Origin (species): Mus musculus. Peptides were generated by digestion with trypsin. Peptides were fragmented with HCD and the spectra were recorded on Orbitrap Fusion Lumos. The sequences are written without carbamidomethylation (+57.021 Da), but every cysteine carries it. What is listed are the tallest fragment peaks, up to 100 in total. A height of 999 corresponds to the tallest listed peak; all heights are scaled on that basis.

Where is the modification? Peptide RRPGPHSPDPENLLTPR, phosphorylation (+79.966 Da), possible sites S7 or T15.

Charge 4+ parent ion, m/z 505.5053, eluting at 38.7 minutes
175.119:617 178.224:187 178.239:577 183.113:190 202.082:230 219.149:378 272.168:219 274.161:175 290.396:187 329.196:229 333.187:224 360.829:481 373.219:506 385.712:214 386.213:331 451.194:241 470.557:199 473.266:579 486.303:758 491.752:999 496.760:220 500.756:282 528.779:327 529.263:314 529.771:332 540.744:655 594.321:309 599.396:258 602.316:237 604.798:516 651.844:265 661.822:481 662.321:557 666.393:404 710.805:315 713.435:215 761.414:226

The answer is S7, corresponding to RRPGPHS[Phospho]PDPENLLTPR. y3 at 373.219, y4 at 486.303 and b9^2+ at 540.744 can be explained by S7 but not by T15.

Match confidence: 0.99
Peak assignments: 175.119 y1 | 272.168 y2 | 373.219 y3 | 486.303 y4 | 599.396 y5 | 713.435 y6 | 540.744 b9^2+ | 360.829 b9^3+ | 710.805 b12^2+ | 274.161 b5-NH3^2+ | 385.712 b7-H3PO4^2+ | 491.752 b9-H3PO4^2+ | 604.798 b11-H3PO4^2+ | 661.822 b12-H3PO4^2+ | 662.321 b12-H3PO4^2+ iso1